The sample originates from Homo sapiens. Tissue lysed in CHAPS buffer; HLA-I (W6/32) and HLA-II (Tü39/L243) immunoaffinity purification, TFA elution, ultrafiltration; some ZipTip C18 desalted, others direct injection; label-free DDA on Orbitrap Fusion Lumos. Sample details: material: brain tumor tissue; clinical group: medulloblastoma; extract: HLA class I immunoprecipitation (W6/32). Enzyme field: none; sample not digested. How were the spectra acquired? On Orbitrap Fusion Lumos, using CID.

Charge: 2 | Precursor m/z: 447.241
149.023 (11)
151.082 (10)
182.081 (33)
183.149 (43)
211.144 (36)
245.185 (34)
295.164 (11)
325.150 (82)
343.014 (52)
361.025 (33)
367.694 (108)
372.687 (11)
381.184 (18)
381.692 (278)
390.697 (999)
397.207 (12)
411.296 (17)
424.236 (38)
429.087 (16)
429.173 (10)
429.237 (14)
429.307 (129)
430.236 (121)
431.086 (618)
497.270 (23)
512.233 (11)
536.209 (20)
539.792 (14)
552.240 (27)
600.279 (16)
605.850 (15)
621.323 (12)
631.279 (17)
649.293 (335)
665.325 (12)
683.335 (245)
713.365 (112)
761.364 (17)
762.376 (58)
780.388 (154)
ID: LPGEDHIL, 99%
Modifications: none; Formula: C40H64N10O13; Taxon: Homo sapiens; Residues whose order the peaks leave open: G3-E4
Assignments: {"183.149": "a2", "211.144": "b2", "245.185": "y2", "325.150": "b6^2+", "372.687": "b7-H2O^2+", "381.692": "b7^2+", "390.697": "y7^2+", "397.207": "b4", "497.270": "y4", "512.233": "b5", "536.209": "int PGEDH", "631.279": "b6-H2O", "649.293": "b6", "665.325": "y6-H2O", "683.335": "y6", "762.376": "b7", "780.388": "y7"}